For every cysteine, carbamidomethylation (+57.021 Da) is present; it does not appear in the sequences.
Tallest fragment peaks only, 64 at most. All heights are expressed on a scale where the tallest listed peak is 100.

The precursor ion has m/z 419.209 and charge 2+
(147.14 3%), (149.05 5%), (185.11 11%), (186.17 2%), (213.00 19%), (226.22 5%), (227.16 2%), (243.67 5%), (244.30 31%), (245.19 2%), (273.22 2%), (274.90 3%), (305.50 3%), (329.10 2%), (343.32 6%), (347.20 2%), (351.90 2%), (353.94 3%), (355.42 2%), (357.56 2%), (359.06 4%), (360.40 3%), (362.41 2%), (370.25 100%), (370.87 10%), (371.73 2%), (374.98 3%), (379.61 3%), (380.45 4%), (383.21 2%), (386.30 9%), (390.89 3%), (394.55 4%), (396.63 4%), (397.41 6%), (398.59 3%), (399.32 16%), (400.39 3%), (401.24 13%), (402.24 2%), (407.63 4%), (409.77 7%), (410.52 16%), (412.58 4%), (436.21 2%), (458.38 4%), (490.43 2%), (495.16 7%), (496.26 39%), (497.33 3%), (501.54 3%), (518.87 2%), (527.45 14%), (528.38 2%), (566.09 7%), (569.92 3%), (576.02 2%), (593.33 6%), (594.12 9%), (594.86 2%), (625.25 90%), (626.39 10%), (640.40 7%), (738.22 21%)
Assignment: VLS(+79.97)DVPK (95%)
Modified residues: phosphorylation on S3
Calculated monoisotopic mass: 836.4045 Da
Bonds covered: 5 of 6
Stretches of unproven order: S3-D4
Assigned peaks: y1 (147.14), a2 (185.11), b2 (213.00), y2 (244.30), y3 (343.32), p-H3PO4(2+) (370.25), b4 (495.16), b5-H3PO4 (496.26), b5-H3PO4 M+1 (497.33), y5-H3PO4 (527.45), y5-H3PO4 M+1 (528.38), b6-H3PO4 (593.33), b5 (594.12), y5 (625.25), y5 M+1 (626.39), y6-H3PO4 (640.40), y6 (738.22)

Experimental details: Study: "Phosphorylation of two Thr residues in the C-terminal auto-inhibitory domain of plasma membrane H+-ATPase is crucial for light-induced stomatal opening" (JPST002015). organism=Arabidopsis thaliana. The study asks how blue light activates the plasma membrane H+-ATPase in Arabidopsis guard cells. Guard cell protoplasts pre-illuminated with red light were given a blue light pulse and sampled before and at timepoints after the pulse for phosphoproteome analysis. Site-directed mutants of AHA1 phosphosites were used to test function. Sample conditions: material: guard cell protoplasts; extract: phosphopeptides (HAMMOC enrichment). Digestion was done with trypsin. The measurements were made on LTQ Orbitrap. The fragment scans are low resolution (about ±0.5 m/z).